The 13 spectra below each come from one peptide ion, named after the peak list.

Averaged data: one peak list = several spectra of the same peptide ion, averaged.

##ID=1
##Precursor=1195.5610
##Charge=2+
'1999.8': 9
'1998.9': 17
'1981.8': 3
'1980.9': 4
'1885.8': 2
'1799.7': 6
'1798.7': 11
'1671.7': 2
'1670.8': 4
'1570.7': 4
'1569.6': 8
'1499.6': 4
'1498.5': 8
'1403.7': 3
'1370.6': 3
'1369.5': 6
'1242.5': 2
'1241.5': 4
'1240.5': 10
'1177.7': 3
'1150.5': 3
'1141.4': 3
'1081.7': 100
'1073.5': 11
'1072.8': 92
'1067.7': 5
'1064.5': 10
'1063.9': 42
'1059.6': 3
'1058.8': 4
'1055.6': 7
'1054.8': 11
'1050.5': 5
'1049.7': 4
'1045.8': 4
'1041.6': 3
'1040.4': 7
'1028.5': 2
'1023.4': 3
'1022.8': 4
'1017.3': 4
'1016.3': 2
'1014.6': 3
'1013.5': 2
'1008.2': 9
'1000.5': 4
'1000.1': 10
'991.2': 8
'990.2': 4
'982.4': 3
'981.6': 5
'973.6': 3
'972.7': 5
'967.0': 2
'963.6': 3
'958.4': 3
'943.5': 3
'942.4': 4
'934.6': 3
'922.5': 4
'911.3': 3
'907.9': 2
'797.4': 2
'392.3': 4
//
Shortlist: {"GHSPAEAFNETVEEATQSLYPL": "99%"}
Assigned peaks:
1081.7 b(20)^2
1998.9 b(19)
1798.7 b(17)
1240.5 b(12)
1000.1 b(19)^2
1999.8 b(19) iso1
1569.6 b(15)
1498.5 b(14)
1040.4 b(10)
1369.5 b(13)
1799.7 b(17) iso1
1670.8 b(16)
1570.7 b(15) iso1
1241.5 b(12) iso1
1499.6 b(14) iso1
1980.9 b(19)-H2O
1150.5 y(10)
1041.6 b(10) iso1
1141.4 b(11)
1023.4 b(10)-NH3
1370.6 b(13) iso1
911.3 b(9)
1671.7 b(16) iso1
1885.8 b(18)
797.4 b(8)

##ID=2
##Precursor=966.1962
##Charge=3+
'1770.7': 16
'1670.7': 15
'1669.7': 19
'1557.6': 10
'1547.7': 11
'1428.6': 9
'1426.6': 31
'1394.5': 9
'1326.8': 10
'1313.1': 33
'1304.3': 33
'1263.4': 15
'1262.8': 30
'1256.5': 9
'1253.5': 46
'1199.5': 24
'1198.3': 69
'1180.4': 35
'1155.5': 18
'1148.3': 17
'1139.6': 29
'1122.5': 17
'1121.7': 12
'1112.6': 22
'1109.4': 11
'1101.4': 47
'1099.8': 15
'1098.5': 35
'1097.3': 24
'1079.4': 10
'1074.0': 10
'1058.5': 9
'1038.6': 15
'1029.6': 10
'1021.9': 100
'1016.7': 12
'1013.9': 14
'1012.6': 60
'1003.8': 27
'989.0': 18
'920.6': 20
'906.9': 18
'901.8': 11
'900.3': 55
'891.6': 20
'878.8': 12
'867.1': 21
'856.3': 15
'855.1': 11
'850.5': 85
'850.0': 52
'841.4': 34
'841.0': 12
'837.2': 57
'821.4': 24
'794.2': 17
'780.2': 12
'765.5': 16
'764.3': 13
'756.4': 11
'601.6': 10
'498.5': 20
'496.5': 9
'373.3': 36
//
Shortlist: {"EILEAVTVIETPPMVVVGVVGYVETPR": "90%"}
Assigned peaks:
1021.9 y(19)^2
1198.3 b(23)^2
1012.6 y(19)-H2O^2
900.3 y(17)^2
850.0 y(16)^2
1253.5 b(24)-H2O^2
373.3 y(3)
1304.3 b(25)-H2O^2
1313.1 b(25)^2
1262.8 b(24)^2
1139.6 b(22)-H2O^2
1097.3 b(10)
821.4 y(7)
1112.6 y(21)-H2O^2
920.6 y(8)
891.6 y(17)-H2O^2
989.0 b(19)^2
1148.3 b(22)^2
1038.6 b(20)^2
764.3 y(6)
841.0 y(16)-H2O^2
1121.7 y(21)^2
756.4 b(7)
1079.4 b(10)-H2O
1029.6 b(20)-H2O^2
1256.5 y(12)-H2O

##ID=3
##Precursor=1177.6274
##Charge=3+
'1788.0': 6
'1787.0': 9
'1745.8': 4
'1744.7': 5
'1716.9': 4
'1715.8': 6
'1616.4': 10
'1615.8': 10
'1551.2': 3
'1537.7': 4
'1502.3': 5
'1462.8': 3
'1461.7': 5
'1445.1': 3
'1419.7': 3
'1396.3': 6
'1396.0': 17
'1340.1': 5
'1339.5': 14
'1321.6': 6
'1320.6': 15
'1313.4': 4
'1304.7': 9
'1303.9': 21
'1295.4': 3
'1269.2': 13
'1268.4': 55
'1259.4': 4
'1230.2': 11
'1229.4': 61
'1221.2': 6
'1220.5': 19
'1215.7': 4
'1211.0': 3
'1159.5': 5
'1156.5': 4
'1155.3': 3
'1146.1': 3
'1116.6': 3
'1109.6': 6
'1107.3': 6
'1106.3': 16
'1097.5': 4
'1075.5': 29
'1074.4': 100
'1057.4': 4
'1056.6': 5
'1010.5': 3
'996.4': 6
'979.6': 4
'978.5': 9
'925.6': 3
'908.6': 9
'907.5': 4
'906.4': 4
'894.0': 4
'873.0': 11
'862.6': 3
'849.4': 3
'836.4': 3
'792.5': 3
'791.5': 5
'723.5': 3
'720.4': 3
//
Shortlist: {"ETIIANVIAAPARPNAIAPLDVFVPAGNTGM[Oxidation]EPGK": "99%"}
Assigned peaks:
1074.4 y(11)
1229.4 b(24)^2
1268.4 y(25)^2
1303.9 y(26)^2
1220.5 b(24)-H2O^2 or b(24)-NH3^2
1396.0 y(28)^2
1106.3 b(22)^2 or y(22)^2
1320.6 y(13) or b(13)
1339.5 y(27)^2
873.0 y(17)^2
1615.8 b(32)^2
978.5 b(10)-H2O
1787.0 b(18)
908.6 y(18)^2
1715.8 b(17)
996.4 b(10)
1788.0 b(18) iso1
1744.7 y(17)
1502.3 y(30)^2
907.5 b(9)-H2O
1537.7 y(31)^2
979.6 b(10)-H2O iso1
1313.4 b(26)^2
906.4 y(9)
894.0 b(18)^2
1156.5 y(12)-NH3
1745.8 y(17) iso1
1716.9 b(17) iso1
1551.2 b(31)^2
1419.7 y(14)
1445.1 y(29)^2
925.6 b(9)
836.4 b(8)-H2O

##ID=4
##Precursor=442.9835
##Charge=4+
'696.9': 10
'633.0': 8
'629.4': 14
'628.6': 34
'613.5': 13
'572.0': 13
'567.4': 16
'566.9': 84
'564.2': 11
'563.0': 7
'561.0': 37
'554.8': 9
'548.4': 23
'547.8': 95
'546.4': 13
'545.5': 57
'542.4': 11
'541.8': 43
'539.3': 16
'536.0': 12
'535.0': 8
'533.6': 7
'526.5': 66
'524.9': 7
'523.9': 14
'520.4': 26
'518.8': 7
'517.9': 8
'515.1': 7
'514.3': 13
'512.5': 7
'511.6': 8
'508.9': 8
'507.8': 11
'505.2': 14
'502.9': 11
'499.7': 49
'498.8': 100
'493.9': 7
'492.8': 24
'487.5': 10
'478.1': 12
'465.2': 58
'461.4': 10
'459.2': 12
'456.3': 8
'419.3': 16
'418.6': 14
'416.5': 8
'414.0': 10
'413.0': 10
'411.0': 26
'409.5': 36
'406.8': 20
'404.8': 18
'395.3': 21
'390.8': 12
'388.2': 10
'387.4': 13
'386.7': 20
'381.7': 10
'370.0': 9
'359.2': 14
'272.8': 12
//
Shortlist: {"AGM[Oxidation]THIVRDLDRPGSK": "99%"}
Assigned peaks:
498.8 y(13)^3
547.8 y(14)^3
566.9 y(15)^3
465.2 y(12)^3
409.5 b(11)^3
628.6 y(11)^2
514.3 b(5)
613.5 b(11)^2
572.0 y(10)^2
696.9 y(12)^2
563.0 y(10)-H2O^2

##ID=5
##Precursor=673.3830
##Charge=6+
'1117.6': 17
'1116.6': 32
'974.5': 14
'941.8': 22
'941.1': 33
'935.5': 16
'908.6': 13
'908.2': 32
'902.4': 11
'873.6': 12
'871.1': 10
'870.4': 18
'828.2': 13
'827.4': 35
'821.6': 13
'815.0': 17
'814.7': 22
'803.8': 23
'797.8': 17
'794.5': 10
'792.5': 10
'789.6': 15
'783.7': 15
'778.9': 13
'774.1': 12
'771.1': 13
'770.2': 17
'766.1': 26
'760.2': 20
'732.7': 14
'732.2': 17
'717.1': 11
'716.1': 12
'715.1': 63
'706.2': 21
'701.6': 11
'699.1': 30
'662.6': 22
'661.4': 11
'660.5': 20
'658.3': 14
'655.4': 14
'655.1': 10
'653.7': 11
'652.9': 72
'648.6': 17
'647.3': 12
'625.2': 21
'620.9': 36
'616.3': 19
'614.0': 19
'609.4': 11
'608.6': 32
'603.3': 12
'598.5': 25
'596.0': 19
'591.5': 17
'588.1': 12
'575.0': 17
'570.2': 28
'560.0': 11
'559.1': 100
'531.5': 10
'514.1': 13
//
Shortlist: {"HLQLAIRNDEELNKLLGHVTIAQGGVVPNINAHLLPK": "90%"}
Assigned peaks:
715.1 y(14)^2
827.4 b(22)^3
941.1 b(26)^3
908.2 b(25)^3
1116.6 y(10)
608.6 y(11)^2
699.1 b(18)^3
660.5 b(11)^2 or y(6)-H2O
596.0 b(10)^2
1117.6 y(10) iso1
774.1 b(13)^2
792.5 y(7)
531.5 b(9)^2

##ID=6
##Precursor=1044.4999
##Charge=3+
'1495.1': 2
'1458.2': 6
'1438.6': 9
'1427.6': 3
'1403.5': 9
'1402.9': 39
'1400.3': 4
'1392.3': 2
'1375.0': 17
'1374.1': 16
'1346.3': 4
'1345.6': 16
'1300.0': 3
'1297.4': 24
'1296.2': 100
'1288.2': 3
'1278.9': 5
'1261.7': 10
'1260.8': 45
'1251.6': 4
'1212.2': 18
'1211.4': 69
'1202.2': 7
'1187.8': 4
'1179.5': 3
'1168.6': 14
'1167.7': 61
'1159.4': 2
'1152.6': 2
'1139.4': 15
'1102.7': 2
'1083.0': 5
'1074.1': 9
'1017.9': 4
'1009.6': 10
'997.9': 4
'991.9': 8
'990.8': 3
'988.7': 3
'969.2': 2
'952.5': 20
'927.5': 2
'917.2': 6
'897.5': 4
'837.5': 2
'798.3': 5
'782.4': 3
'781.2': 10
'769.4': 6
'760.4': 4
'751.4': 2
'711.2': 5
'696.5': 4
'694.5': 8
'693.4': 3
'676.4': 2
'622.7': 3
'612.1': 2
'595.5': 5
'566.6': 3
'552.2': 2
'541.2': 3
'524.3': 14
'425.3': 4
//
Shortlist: {"AANAGGVAVSGLEMAQNAQFSTWTHAEVDAK": "99%"}
Assigned peaks:
1296.2 y(24)^2
1211.4 y(22)^2
1167.7 y(21)^2
1260.8 y(23)^2
1402.9 y(27)^2
952.5 y(17)^2
1374.1 y(26)^2
1345.6 y(25)^2
1139.4 y(20)^2 or y(10)-H2O
524.3 b(7)-NH3
1438.6 y(28)^2
917.2 y(16)^2
769.4 y(7)
711.2 b(9)
696.5 y(12)^2
1017.9 y(18)^2
1400.3 b(28)^2
541.2 b(7)
693.4 b(9)-H2O
1427.6 b(16)
751.4 y(7)-H2O
837.5 b(11)-H2O

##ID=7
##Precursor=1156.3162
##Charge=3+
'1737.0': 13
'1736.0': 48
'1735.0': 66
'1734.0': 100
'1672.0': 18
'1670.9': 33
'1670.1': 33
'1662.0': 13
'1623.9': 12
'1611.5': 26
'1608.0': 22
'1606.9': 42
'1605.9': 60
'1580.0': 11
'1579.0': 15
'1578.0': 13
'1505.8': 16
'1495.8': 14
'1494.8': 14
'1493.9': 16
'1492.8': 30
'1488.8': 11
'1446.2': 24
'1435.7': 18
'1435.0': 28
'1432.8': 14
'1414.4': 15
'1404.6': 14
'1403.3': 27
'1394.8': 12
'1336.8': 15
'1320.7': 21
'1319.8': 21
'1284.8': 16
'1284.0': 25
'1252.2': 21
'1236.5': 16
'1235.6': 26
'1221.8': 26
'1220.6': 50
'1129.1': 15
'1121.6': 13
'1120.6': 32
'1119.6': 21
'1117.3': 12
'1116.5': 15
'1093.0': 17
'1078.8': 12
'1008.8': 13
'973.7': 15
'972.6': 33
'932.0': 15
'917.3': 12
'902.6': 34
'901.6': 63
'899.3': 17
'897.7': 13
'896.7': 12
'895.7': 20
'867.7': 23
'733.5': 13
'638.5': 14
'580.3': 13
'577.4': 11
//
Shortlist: {"IGGIGTVPVGRVETGVIKPGM[Oxidation]IVTFAPAGVTTEVK": "90%"}
Assigned peaks:
1734.0 b(18) or y(17)
901.6 y(9)
1605.9 b(17)
1220.6 y(12)
1606.9 b(17) iso1
902.6 y(9) iso1
972.6 y(10)
1492.8 b(16)
1611.5 b(33)^2 or y(32)-H2O^2
1235.6 b(13)
1284.0 b(26)^2
1446.2 b(30)^2
867.7 b(18)^2 or y(17)^2
1319.8 y(13)
1320.7 y(13) iso1
1119.6 y(11)
1435.7 y(28)^2
1493.9 b(16) iso1
1236.5 b(13) iso1
1116.5 y(22)^2
932.0 y(18)^2
1336.8 b(14)
973.7 y(10) iso1
1432.8 y(14)
580.3 b(7)-H2O
733.5 y(7)
577.4 y(5)

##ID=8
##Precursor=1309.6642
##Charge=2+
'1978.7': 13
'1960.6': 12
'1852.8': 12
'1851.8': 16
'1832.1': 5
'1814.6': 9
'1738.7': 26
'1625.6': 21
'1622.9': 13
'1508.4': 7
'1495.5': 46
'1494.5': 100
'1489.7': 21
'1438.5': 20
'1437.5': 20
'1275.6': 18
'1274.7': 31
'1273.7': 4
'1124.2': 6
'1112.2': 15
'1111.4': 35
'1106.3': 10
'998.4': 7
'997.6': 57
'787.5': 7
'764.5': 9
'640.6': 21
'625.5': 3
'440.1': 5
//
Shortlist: {"DAGVTIPIILMGYYNPIFSYGDAK": "90%"}
Assigned peaks:
1494.5 y(13)
997.6 y(9)
1495.5 y(13) iso1
1111.4 y(10)
1274.7 y(11)
1738.7 y(15)
1625.6 y(14)
1489.7 b(14)-H2O
1438.5 y(12) iso1
1437.5 y(12)
1275.6 y(11) iso1
1851.8 y(16)
1978.7 b(18)
1852.8 y(16) iso1
1106.3 b(11)-H2O
787.5 y(7)
998.4 y(9) iso1
1832.1 b(17)

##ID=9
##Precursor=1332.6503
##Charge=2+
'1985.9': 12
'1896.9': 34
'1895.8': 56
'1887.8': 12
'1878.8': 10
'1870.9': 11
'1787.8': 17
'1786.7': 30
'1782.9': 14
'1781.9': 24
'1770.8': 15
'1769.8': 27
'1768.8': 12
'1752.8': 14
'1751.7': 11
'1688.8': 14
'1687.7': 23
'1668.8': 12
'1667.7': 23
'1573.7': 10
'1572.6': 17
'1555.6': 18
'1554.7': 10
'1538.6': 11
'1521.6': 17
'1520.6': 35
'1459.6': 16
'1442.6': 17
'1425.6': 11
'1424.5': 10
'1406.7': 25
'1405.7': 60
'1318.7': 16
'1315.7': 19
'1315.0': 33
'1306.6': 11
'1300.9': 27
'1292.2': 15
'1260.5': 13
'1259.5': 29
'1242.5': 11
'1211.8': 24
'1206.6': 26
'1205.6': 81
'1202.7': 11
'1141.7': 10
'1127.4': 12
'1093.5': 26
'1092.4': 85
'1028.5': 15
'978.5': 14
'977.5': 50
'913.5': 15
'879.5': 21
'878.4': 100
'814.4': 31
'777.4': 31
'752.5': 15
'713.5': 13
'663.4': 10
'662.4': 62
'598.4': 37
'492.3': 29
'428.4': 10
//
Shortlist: {"IENQQGVNNFDSILDVTDGIM[Oxidation]VAR": "99%"}
Assigned peaks:
878.4 y(8)
1092.4 y(10)
1205.6 y(11)
662.4 y(6)
1405.7 y(13)
1895.8 y(17)
977.5 y(9)
1520.6 y(14)
1896.9 y(17) iso1
777.4 y(7)
1786.7 b(16)
1259.5 b(11)
492.3 y(4)
1769.8 b(16)-NH3
1093.5 y(10) iso1
1206.6 y(11) iso1
1406.7 y(13) iso1
1211.8 y(22)^2
1781.9 y(16)
1667.7 y(15)
1687.7 b(15)
879.5 y(8) iso1
1555.6 b(14)-NH3
1521.6 y(14) iso1
1787.8 b(16) iso1
1572.6 b(14)
1442.6 b(13)-NH3
1459.6 b(13)
1318.7 y(12)
1770.8 b(16)-NH3 iso1
1782.9 y(16) iso1
978.5 y(9) iso1
1688.8 b(15) iso1
1260.5 b(11) iso1
1668.8 y(15) iso1
1768.8 b(16)-H2O
1985.9 b(18)-NH3
1887.8 b(17)
1127.4 b(10)-NH3
1870.9 b(17)-NH3
1202.7 y(22)-H2O^2
1242.5 b(11)-NH3
1878.8 y(17)-NH3
1573.7 b(14) iso1
1554.7 b(14)-H2O
663.4 y(6) iso1

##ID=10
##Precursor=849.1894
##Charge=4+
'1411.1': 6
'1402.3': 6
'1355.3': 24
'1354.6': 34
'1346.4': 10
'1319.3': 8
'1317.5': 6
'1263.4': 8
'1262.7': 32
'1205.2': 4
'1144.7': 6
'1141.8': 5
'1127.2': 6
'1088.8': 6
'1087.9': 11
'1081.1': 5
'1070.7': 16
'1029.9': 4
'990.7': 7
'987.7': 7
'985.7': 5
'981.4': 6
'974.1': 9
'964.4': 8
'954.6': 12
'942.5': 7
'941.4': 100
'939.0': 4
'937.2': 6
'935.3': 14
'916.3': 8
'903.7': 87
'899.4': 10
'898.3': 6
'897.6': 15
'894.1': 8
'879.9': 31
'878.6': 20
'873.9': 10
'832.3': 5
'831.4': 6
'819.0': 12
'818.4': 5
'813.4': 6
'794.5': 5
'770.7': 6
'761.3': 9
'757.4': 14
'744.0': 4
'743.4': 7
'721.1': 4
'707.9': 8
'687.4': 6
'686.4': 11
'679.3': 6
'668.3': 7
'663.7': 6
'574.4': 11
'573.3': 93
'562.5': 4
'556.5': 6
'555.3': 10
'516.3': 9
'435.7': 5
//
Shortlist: {"EASFVNIPVIALC[Carbamidomethyl]DTDSILNHVDIAIPTNNK": "90%"}
Assigned peaks:
573.3 y(5)
1354.6 b(25)^2
1262.7 b(23)^2
878.6 y(24)^3
1070.7 y(19)^2 or b(10)
757.4 y(7)
574.4 y(5) iso1
686.4 y(6)
555.3 y(5)-H2O
761.3 b(7)
516.3 b(5)-H2O
964.4 b(18)-H2O^2
1319.3 b(24)^2
707.9 b(13)^2
743.4 b(7)-H2O
990.7 y(18)^2
1127.2 y(20)^2
1402.3 b(26)-H2O^2
687.4 y(6) iso1
1205.2 b(22)^2

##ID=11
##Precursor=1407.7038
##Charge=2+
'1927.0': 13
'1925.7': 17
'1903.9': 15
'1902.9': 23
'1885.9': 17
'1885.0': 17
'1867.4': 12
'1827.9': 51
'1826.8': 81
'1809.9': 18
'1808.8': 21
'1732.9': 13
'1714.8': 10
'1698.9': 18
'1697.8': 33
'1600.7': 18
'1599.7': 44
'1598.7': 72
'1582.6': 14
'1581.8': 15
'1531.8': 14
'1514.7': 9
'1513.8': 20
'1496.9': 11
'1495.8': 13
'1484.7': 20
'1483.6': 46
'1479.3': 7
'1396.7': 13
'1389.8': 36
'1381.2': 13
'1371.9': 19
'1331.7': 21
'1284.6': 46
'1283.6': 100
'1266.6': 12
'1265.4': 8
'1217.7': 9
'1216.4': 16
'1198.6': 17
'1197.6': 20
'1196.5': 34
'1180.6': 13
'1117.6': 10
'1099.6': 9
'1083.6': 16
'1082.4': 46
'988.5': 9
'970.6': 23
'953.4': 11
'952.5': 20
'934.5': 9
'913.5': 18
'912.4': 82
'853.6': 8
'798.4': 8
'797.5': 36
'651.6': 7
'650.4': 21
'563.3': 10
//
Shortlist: {"ALSSVTQTTVEVDSLSNGIDFSSSITR": "99%"}
Assigned peaks:
1283.6 y(12)
912.4 y(8)
1826.8 y(17)
1598.7 y(15)
1827.9 y(17) iso1
1082.4 y(10)
1284.6 y(12) iso1
1483.6 y(14)
1599.7 y(15) iso1
797.5 y(7)
1196.5 y(11)
1697.8 y(16)
970.6 b(10)-H2O
1902.9 b(19)
650.4 y(6)
1808.8 y(17)-H2O
1331.7 b(13)
1513.8 b(15)-H2O
1484.7 y(14) iso1
1197.6 y(11) iso1
1809.9 y(17)-H2O iso1
1698.9 y(16) iso1
913.5 y(8) iso1
1885.0 b(19)-H2O
1083.6 y(10) iso1
1903.9 b(19) iso1
1531.8 b(15)
1396.7 y(13)
1732.9 b(17)
1266.6 y(12)-NH3
1117.6 b(11)
1714.8 b(17)-H2O
563.3 y(5)
1099.6 b(11)-H2O
988.5 b(10)
798.4 y(7) iso1
651.6 y(6) iso1

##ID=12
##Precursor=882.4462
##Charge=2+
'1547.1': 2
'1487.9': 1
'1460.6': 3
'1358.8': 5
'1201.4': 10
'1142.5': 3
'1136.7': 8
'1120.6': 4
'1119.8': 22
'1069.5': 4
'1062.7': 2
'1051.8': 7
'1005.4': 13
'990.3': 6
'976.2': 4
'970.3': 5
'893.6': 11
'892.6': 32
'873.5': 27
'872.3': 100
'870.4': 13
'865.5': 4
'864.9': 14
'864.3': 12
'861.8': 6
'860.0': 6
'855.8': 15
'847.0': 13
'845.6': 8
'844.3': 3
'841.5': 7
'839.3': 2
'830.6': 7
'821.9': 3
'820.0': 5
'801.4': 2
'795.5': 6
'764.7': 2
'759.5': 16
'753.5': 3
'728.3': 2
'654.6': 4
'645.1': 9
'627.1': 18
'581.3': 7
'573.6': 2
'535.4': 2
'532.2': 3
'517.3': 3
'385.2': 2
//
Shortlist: {"E[Glu->pyro-Glu]FADSLNIPFLETSAK": "99%"}
Assigned peaks:
872.3 b(8)
892.6 y(8)
1119.8 y(10)
627.1 b(6)-H2O
759.5 b(7)
1005.4 y(9)
893.6 y(8) iso1
645.1 b(6)
795.5 y(7)
1358.8 b(12)
517.3 y(5)-H2O
532.2 b(5)
753.5 y(14)^2
535.4 y(5)
1487.9 y(14)-H2O

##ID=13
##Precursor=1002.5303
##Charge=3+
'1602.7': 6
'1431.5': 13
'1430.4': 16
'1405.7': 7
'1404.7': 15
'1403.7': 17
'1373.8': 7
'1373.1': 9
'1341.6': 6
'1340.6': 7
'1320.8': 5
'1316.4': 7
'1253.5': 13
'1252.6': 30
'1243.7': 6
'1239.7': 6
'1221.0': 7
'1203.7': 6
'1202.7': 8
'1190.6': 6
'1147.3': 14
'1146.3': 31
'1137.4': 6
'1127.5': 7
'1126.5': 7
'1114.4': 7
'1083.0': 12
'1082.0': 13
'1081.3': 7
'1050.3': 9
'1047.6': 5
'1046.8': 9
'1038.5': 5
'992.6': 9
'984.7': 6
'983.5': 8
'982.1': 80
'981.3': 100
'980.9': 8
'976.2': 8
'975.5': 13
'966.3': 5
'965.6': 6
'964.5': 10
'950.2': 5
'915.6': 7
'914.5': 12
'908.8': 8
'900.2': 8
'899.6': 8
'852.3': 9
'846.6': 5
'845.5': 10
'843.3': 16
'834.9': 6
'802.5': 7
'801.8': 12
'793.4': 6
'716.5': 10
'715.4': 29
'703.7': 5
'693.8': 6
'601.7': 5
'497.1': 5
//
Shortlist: {"HVERPIIFPISNPTTLM[Oxidation]EAKPDQIDK": "99%"}
Assigned peaks:
1146.3 b(20)^2
1252.6 b(22)^2
715.4 y(6)
1403.7 b(12)
1430.4 b(25)^2
1404.7 y(12)
975.5 b(8)-NH3
1082.0 b(19)^2
801.8 y(14)^2 or b(14)^2
914.5 y(8)
964.5 a(8)
716.5 y(6) iso1
845.5 b(7)
1373.1 b(24)^2
852.3 b(15)^2
1046.8 b(18)^2
992.6 b(8)
1202.7 b(10)
899.6 b(16)-H2O^2
1316.4 b(23)^2
1405.7 y(12) iso1
915.6 y(8) iso1
1081.3 y(19)^2
1203.7 b(10) iso1
1602.7 y(14)
1190.6 y(10)
846.6 b(7) iso1
1320.8 y(23)^2

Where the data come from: organism=Schizosaccharomyces pombe. Fragmented by CID. Fragment tolerance: 0.5 m/z.